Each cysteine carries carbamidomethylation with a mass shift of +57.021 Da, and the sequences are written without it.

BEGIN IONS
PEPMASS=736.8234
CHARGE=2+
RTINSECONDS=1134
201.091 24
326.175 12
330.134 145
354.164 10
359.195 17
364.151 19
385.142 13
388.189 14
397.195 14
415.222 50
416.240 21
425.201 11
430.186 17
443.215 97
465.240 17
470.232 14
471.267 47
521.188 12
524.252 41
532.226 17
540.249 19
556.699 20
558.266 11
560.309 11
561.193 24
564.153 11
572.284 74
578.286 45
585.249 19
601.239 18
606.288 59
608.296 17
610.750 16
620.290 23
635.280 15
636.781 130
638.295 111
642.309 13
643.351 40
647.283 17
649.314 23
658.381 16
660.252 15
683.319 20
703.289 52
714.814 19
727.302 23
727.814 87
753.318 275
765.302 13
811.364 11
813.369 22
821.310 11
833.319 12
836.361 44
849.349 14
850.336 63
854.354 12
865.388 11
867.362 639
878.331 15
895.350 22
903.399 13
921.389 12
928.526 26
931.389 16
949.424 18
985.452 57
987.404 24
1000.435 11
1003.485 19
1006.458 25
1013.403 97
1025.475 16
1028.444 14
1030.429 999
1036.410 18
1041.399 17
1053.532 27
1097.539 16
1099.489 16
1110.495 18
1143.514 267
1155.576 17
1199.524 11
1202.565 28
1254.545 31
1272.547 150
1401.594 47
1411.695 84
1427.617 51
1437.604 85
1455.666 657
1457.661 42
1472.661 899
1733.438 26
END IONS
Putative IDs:
* AEELYNDNSFDR: 0.99
Chemical formula: C62H89N17O25 | Monoisotopic mass: 1471.6216 Da | Mass error: +7.3 ppm | Matched intensity: 53% | Backbone bonds with an ion: 9 of 11 | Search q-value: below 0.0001 | Precursor neutral mass: 1471.632 Da | Stretches of unproven order: F10-R12
What each peak is:
  201.091 b2
  330.134 b3
  415.222 a4
  425.201 b4-H2O
  443.215 b4
  524.252 y4
  578.286 a5
  606.288 b5
  620.290 y5-H2O
  636.781 y10^2
  638.295 y5
  703.289 b6-NH3
  727.814 precursor-H2O^2
  753.318 y6
  849.349 y7-H2O
  850.336 y7-NH3
  867.362 y7
  931.389 b8-H2O
  1013.403 y8-NH3
  1030.429 y8
  1036.410 b9
  1143.514 y9
  1254.545 y10-H2O
  1272.547 y10
  1401.594 y11

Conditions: Biological source: Phytophthora nicotianae. Conditions of this sample: material: zoospore flagella membrane fraction; time: zoospore stage; medium: V8 liquid medium, then 2% water agar for 7 days, zoospores released in water; extract: membrane-enriched (Mem-PER), SDS-PAGE gel band in-gel tryptic digest. The digesting enzyme was trypsin. Acquired on timsTOF Pro.